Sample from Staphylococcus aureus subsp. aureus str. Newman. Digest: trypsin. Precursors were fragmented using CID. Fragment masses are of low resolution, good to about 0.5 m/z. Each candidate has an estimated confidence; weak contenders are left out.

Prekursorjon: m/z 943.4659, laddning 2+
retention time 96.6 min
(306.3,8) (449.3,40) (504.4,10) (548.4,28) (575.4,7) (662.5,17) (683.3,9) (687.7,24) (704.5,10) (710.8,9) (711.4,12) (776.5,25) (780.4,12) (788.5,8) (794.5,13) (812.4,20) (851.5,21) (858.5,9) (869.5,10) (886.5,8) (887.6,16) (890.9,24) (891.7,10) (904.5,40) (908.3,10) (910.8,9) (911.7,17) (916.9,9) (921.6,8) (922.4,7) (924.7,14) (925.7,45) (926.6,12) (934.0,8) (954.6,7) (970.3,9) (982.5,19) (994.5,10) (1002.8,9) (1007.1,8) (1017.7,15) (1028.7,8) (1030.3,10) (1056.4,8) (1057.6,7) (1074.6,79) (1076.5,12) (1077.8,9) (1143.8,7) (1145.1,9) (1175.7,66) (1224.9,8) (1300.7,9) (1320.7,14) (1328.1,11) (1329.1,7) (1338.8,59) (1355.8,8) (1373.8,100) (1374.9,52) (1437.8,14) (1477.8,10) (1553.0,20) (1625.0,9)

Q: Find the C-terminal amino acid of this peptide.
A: Lysine, symbol K.

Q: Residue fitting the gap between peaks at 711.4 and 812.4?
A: The interval measures 101.0 and matches threonine (T), residue mass 101.0.

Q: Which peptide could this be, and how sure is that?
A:
1. [+57.0215]-LYDVYTGIQNGTLEDK	90%

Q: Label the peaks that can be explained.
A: 504.4: y4 | 662.5: y6 | 776.5: y7 | 904.5: y8 | 1017.7: y9 | 1074.6: y10 | 1175.7: y11 | 1338.8: y12 | 1437.8: y13 | 858.5: y15^2+ | 449.3: b3 | 548.4: b4 | 711.4: b5 | 812.4: b6 | 869.5: b7 | 982.5: b8 | 1625.0: b14 | 886.5: y8-H2O | 887.6: y8-NH3 | 1320.7: y12-H2O | 794.5: b6-H2O | 851.5: b7-H2O | 1477.8: b13-H2O | 306.3: a2 | 954.6: a8